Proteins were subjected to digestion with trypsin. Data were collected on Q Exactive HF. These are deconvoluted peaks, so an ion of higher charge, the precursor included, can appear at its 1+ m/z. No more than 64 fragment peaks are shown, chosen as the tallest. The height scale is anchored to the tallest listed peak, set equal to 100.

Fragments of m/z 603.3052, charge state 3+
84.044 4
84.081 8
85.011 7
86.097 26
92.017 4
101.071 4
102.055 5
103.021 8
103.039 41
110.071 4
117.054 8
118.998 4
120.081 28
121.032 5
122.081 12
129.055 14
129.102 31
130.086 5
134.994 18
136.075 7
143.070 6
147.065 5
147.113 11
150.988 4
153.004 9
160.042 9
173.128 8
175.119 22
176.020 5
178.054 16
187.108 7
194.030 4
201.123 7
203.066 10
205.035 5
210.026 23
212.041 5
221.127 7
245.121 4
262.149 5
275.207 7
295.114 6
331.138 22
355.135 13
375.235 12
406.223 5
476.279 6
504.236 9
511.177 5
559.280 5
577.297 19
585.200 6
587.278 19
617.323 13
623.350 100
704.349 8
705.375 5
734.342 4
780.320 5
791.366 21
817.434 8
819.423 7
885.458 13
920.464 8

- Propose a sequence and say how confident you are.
  RSDVEFGPTNKSEVSR [99%]

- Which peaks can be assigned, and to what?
  imm E-H2O = 84.044; imm K-NH3 = 84.081; imm E = 102.055; imm F = 120.081; y1+ = 175.119; y2-NH3+ = 245.121; y2+ = 262.149; y5-H2O+ = 559.280; y5+ = 577.297; b5+ = 587.278; b6+ = 734.342; b7+ = 791.366; y7+ = 819.423; y8+ = 920.464

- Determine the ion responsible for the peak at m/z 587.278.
  m/z 587.278 is b5+: the first 5 residues (RSDVE), charge 1+.